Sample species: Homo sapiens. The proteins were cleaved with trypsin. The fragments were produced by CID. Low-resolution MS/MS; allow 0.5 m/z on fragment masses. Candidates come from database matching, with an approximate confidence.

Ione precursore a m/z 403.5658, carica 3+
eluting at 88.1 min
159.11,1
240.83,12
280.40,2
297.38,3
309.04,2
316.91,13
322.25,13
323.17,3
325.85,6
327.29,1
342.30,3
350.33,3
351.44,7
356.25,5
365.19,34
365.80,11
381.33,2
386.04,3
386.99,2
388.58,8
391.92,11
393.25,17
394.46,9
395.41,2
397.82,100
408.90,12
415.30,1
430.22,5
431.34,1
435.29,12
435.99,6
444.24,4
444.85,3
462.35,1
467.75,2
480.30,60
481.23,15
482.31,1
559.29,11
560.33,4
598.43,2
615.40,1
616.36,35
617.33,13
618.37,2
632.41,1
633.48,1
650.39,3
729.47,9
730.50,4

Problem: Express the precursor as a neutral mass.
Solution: 1207.676 Da, i.e. (m/z − 1.00728) × 3.

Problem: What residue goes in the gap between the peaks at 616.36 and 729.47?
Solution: With a residue mass of 113.08, leucine or isoleucine (L/I) matches the gap of 113.11.

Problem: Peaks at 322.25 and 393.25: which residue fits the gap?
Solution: With a residue mass of 71.04, alanine (A) matches the gap of 71.00.

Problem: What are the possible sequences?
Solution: [TMT6plex]-SLEGLSAFR (confidence 0.99)

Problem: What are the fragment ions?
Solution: y4++ 240.83 | y5++ 297.38 | y6-H2O++ 316.91 | y2 322.25 | y6++ 325.85 | b5-H2O++ 356.25 | b5++ 365.19 | y7-H2O++ 381.33 | y3 393.25 | precursor-H2O+++ 397.82 | b6++ 408.90 | b2 430.22 | b2 13C 431.34 | b7-H2O++ 435.29 | b7++ 444.24 | y4 480.30 | y4 13C 481.23 | b3 559.29 | b3 13C 560.33 | b4 616.36 | b4 13C 617.33 | y6 650.39 | b5 729.47 | b5 13C 730.50